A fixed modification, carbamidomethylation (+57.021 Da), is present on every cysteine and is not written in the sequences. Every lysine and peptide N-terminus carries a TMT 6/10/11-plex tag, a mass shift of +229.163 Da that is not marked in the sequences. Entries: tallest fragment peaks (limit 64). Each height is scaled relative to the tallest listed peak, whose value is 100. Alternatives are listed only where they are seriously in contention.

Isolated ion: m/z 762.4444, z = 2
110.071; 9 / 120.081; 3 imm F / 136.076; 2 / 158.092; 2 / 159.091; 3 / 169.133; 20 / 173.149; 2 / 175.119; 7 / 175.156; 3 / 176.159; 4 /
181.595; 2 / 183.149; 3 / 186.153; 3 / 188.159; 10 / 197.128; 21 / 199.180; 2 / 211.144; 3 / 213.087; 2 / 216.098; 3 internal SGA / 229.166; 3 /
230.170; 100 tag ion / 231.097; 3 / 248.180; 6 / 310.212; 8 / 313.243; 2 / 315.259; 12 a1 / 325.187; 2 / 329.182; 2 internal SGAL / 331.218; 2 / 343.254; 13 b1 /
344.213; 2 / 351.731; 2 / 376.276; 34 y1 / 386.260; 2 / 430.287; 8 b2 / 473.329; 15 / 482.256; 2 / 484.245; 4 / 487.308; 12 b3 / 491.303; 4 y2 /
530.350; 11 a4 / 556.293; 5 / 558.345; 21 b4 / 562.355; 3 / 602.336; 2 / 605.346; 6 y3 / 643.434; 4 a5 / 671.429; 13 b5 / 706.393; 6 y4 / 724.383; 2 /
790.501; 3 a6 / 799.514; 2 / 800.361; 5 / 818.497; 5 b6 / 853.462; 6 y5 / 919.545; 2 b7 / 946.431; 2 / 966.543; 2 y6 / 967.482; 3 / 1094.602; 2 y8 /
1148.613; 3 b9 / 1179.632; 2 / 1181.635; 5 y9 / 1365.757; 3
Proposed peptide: ISGALFTNDK
P(correct): 0.99
Modified residues: only the fixed ones
Molecular formula: C63[13C]8H116N14[15N]2O20
Monoisotopic mass: 1522.8761 Da
Error: -1.2 ppm
Intensity explained: 61%
Cleavages seen: 9 of 9
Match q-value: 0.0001
Observed mass: 1522.874 Da

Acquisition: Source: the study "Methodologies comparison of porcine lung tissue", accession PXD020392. Sample from Sus scrofa domesticus. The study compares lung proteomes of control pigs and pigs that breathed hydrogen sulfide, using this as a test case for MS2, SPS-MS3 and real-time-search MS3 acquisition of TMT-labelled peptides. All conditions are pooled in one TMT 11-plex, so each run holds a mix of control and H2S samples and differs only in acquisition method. Conditions of this sample: material: lung tissue; tmt mix: control and hydrogen sulfide inhalation lung samples; fraction: fraction 4. Proteins were digested with trypsin. Fragmentation by HCD; spectra measured on Orbitrap Fusion Lumos.